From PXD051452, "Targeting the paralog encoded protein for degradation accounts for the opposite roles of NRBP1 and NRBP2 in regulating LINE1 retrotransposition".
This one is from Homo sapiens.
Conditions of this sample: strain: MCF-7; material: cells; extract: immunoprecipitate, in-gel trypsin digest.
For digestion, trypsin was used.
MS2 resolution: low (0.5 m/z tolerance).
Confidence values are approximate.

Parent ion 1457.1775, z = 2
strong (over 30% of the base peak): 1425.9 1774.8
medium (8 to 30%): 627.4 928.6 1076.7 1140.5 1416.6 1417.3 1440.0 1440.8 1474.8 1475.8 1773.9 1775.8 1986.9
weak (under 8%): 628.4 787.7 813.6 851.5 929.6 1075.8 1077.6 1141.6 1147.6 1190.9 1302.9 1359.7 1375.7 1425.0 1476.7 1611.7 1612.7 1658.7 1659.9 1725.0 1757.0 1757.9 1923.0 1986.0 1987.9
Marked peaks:
* 851.5 = y7+
* 1140.5 = y10+
* 1440.0 = y13+
* 1725.0 = y16+
* 1986.0 = y18+
* 627.4 = b5+
* 813.6 = b7+
* 928.6 = b8+
* 1302.9 = b11+
* 1359.7 = b12+
* 1474.8 = b13+
* 1658.7 = b15+
* 1773.9 = b16+
* 1757.0 = b16-NH3+
* 628.4 = b5+ iso1
* 929.6 = b8+ iso1
* 1141.6 = y10+ iso1
* 1440.8 = y13+ iso1
* 1659.9 = b15+ iso1
* 1757.9 = b16-NH3+ iso1
Top candidate: RLLEDGEDFNLGDALDSSN[Deamidated]SM[Oxidation]QTIQK
Estimated confidence: 70%
Lower-ranked matches: RLLEDGEDFNLGDALDSSNSM[Oxidation]QTIQ[Deamidated]K (10%); RLLEDGEDFNLGDALDSSNSM[Oxidation]Q[Deamidated]TIQK (10%)
Neutral mass: 2912.340 Da